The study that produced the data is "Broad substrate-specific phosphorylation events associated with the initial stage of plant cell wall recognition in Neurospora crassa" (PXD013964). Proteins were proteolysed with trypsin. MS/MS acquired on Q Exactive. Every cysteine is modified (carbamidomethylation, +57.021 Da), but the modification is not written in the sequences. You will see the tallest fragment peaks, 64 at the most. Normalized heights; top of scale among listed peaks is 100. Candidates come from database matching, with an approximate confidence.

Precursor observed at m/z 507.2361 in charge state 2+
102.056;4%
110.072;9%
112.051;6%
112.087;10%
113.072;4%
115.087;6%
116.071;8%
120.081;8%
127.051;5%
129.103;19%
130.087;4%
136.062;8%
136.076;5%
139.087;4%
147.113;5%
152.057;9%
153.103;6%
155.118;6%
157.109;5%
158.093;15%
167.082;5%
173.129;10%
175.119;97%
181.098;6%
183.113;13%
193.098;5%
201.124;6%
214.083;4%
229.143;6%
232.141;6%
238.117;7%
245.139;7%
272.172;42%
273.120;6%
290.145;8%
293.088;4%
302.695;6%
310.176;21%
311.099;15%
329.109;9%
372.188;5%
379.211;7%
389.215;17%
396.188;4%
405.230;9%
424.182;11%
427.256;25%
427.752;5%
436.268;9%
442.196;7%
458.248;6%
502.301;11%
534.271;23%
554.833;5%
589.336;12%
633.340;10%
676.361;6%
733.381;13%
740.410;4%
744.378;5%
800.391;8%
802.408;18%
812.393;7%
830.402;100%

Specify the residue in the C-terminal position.
Arginine, symbol R.

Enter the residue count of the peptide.
9 amino acid residues.

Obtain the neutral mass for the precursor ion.
1012.458 Da, i.e. (m/z − 1.00728) × 2.

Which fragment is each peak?
y1+ 175.119, y2+ 290.145, y3+ 389.215, y4+ 502.301, y5+ 589.336, y6+ 676.361, y7+ 733.381, y1-H2O+ 157.109, y1-NH3+ 158.093, y2-NH3+ 273.120, y3-NH3+ 372.188, y8-H3PO4+ 802.408, b2-H3PO4+ 183.113, precursor-H3PO4++ 458.248, immonium R-NH3 112.087

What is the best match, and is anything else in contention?
* LS[+79.9663]GSSLVDR (secure)

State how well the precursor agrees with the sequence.
The calculated value is m/z 507.2368, and the resulting error is -1.4 ppm.